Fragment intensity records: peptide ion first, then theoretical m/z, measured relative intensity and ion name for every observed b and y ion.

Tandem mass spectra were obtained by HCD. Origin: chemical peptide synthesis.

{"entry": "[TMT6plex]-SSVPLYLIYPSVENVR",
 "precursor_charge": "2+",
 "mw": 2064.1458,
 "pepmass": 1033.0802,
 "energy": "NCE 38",
 "peaks": [[175.119,17,"y_1"],[274.187,4,"y_2"],[317.202,23,"b_1"],[388.230,16,"y_3"],[404.234,100,"b_2"],[503.303,72,"b_3"],[517.273,3,"y_4"],[616.341,2,"y_5"],[703.373,2,"y_6"],[713.440,18,"b_5"],[800.426,24,"y_7"],[876.503,19,"b_6"],[963.489,17,"y_8"],[989.587,15,"b_7"],[1076.573,13,"y_9"],[1102.671,8,"b_8"],[1189.658,10,"y_10"],[1265.734,2,"b_9"],[1352.721,9,"y_11"],[1465.805,3,"y_12"],[1562.858,31,"y_13"],[1661.926,1,"y_14"],[1748.958,1,"y_15"]]}

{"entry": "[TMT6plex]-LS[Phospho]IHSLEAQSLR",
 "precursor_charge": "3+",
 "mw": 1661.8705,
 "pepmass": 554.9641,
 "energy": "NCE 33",
 "peaks": [[175.119,27,"y_1"],[252.150,1,"y_4++"],[288.203,4,"y_2"],[343.254,7,"b_1"],[375.235,100,"y_3"],[380.701,44,"b_4++"],[424.217,33,"b_5++"],[452.248,1,"y_8++"],[480.759,6,"b_6++"],[503.294,20,"y_4"],[510.253,4,"b_2"],[520.778,24,"y_9++"],[545.281,18,"b_7++"],[574.331,49,"y_5"],[577.320,8,"y_10++"],[580.799,6,"b_8++"],[623.337,2,"b_3"],[644.829,2,"b_9++"],[688.345,1,"b_10++"],[703.373,50,"y_6"],[760.396,2,"b_4"],[816.457,29,"y_7"],[903.489,50,"y_8"],[1040.548,1,"y_9"]]}

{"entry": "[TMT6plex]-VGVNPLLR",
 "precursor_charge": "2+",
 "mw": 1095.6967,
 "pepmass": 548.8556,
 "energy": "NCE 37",
 "peaks": [[175.119,91,"y_1"],[288.203,5,"y_2"],[329.239,16,"b_1"],[386.260,11,"b_2"],[485.328,18,"b_3"],[498.340,11,"y_4"],[599.371,100,"b_4"],[612.383,8,"y_5"],[696.424,7,"b_5"],[768.473,37,"y_7"],[809.508,25,"b_6"],[922.592,13,"b_7"]]}

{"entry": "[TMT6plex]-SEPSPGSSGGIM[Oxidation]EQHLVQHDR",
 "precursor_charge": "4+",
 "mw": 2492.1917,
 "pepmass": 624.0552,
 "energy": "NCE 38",
 "peaks": [[175.119,20,"y_1"],[290.146,7,"y_2"],[317.202,6,"b_1"],[427.205,11,"y_3"],[446.245,66,"b_2"],[452.741,4,"y_7++"],[516.770,3,"y_8++"],[543.298,11,"b_3"],[555.263,19,"y_4"],[581.292,5,"y_9++"],[621.964,9,"y_17+++"],[630.330,100,"b_4"],[654.332,20,"y_5"],[654.809,6,"y_10++"],[711.351,4,"y_11++"],[739.862,5,"y_12++"],[767.416,14,"y_6"],[768.373,18,"y_13++"],[784.404,9,"b_6"],[811.889,10,"y_14++"],[855.405,8,"y_15++"],[871.436,2,"b_7"],[883.916,16,"y_16++"],[904.475,12,"y_7"],[932.442,4,"y_17++"],[1032.533,4,"y_8"],[1161.576,4,"y_9"]]}

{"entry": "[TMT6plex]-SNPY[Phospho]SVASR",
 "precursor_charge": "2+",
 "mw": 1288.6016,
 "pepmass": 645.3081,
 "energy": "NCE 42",
 "peaks": [[175.119,78,"y_1"],[262.151,22,"y_2"],[317.202,37,"b_1"],[333.188,21,"y_3"],[430.189,7,"y_7++"],[431.245,100,"b_2"],[432.257,20,"y_4"],[519.289,7,"y_5"],[771.328,9,"b_4"],[858.360,12,"b_5"],[859.371,35,"y_7"],[957.428,7,"b_6"],[973.414,10,"y_8"],[1028.465,3,"b_7"]]}

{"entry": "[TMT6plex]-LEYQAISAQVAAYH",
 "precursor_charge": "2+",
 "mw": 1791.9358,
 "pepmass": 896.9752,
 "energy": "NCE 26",
 "peaks": [[156.077,100,"y_1"],[319.140,72,"y_2"],[343.254,9,"b_1"],[390.177,31,"y_3"],[461.214,32,"y_4"],[472.297,12,"b_2"],[560.283,11,"y_5"],[635.360,7,"b_3"],[688.341,4,"y_6"],[759.378,4,"y_7"],[763.419,12,"b_4"],[834.456,22,"b_5"],[846.410,10,"y_8"],[947.540,53,"b_6"],[959.495,3,"y_9"],[1030.532,3,"y_10"],[1034.572,13,"b_7"],[1105.609,14,"b_8"],[1158.590,1,"y_11"],[1233.668,26,"b_9"],[1321.654,4,"y_12"],[1332.736,23,"b_10"],[1403.773,22,"b_11"],[1450.696,3,"y_13"],[1474.810,29,"b_12"],[1637.874,18,"b_13"]]}

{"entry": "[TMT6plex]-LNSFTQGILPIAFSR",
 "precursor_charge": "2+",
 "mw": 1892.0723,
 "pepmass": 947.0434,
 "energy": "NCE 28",
 "peaks": [[175.119,24,"y_1"],[262.151,17,"y_2"],[343.254,85,"b_1"],[409.219,16,"y_3"],[457.297,40,"b_2"],[480.257,31,"y_4"],[544.329,28,"b_3"],[690.393,100,"y_6"],[691.398,70,"b_4"],[792.445,24,"b_5"],[803.477,47,"y_7"],[920.504,39,"b_6"],[973.583,42,"y_9"],[1090.609,48,"b_8"],[1101.641,18,"y_10"],[1202.689,36,"y_11"],[1203.693,75,"b_9"],[1349.758,10,"y_12"],[1413.830,11,"b_11"],[1436.790,21,"y_13"],[1484.867,5,"b_12"],[1550.833,9,"y_14"]]}

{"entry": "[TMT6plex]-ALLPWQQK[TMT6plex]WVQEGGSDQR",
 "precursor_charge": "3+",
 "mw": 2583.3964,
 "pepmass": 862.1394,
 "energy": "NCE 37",
 "peaks": [[175.119,11,"y_1"],[301.207,31,"b_1"],[303.178,100,"y_2"],[414.291,55,"b_2"],[418.204,1,"y_3"],[527.375,56,"b_3"],[562.258,2,"y_5"],[619.279,11,"y_6"],[624.428,2,"b_4"],[712.445,11,"b_8++"],[748.322,4,"y_7"],[759.897,2,"y_11++"],[805.485,9,"b_9++"],[810.508,4,"b_5"],[823.926,2,"y_12++"],[855.019,6,"b_10++"],[876.381,7,"y_8"],[887.955,3,"y_13++"],[919.048,3,"b_11++"],[938.566,3,"b_6"],[975.449,6,"y_9"],[983.569,4,"b_12++"],[1029.521,15,"y_15++"],[1066.625,1,"b_7"],[1086.063,2,"y_16++"],[1141.620,9,"b_16++"],[1142.605,8,"y_17++"],[1161.528,6,"y_10"],[1205.650,2,"b_17++"]]}

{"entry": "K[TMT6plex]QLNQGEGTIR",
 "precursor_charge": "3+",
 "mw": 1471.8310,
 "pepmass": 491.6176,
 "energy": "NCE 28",
 "peaks": [[175.119,10,"y_1"],[243.666,11,"b_2++"],[288.203,5,"y_2"],[300.208,5,"b_3++"],[357.229,11,"b_4++"],[380.701,6,"y_7++"],[389.251,4,"y_3"],[421.258,23,"b_5++"],[437.723,7,"y_8++"],[446.272,36,"y_4"],[449.769,2,"b_6++"],[486.324,100,"b_2"],[494.265,5,"y_9++"],[575.315,15,"y_5"],[599.408,32,"b_3"],[632.336,74,"y_6"],[713.451,14,"b_4"],[760.395,35,"y_7"],[874.438,24,"y_8"],[987.522,5,"y_9"]]}

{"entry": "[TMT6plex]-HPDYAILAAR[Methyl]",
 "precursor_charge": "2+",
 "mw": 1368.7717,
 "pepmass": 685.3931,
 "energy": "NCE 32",
 "peaks": [[189.135,14,"y_1"],[331.209,1,"y_3"],[367.229,64,"b_1"],[407.208,11,"b_5++"],[444.293,2,"y_4"],[463.750,7,"b_6++"],[502.282,1,"y_9++"],[520.292,5,"b_7++"],[555.811,3,"b_8++"],[557.377,2,"y_5"],[579.309,13,"b_3"],[628.414,3,"y_6"],[742.372,2,"b_4"],[791.477,21,"y_7"],[813.409,5,"b_5"],[906.504,3,"y_8"],[926.493,6,"b_6"],[1003.557,100,"y_9"],[1039.577,4,"b_7"],[1110.615,3,"b_8"],[1181.652,5,"b_9"]]}